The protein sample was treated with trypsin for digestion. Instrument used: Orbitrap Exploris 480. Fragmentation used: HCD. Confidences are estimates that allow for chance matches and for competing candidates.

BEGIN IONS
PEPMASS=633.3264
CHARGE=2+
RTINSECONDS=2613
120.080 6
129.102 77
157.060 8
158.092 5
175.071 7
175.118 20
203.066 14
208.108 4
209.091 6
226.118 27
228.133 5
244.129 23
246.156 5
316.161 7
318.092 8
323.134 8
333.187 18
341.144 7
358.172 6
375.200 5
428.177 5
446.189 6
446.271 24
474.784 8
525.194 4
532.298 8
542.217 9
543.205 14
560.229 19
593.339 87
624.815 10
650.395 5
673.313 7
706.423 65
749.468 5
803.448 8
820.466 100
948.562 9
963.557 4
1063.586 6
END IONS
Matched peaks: y1 +R = 175.118 | y2 +A = 246.156 | y3 +S = 333.187 | y4 +L = 446.271 | y5 +F = 593.339 | y6 +I = 706.423 | y7 +N = 820.466 | y8 +K = 948.562 | y8(2+) = 474.784 | y9 +D = 1063.586 | y9(2+) = 532.298 | b2 +SD = 203.066 | b3 +D = 318.092 | b4 +K = 446.189 | b5 +N = 560.229 | b6 +I = 673.313 | y1-NH3 = 158.092 | y3-NH3 = 316.161 | b4-H2O = 428.177 | b5-H2O = 542.217 | b5-NH3 = 543.205 | a2 = 175.071 | precursor-NH3(2+) = 624.815 | internal NI = 228.133 | internal DK = 244.129 | internal DKN = 358.172 | internal NIF = 375.200 | imm. F = 120.080
Possible peptides: {"SDDKNIFLSAR": "99%"}
Modified residues: none
Formula: C54H88N16O19
Theoretical neutral mass: 1264.6412 Da
Error: -2.3 ppm
Share of listed intensity explained: 76%
Bond coverage: 9 of 10
Cleavage: one end was not made by the enzyme
Order taken from the database: S1-D2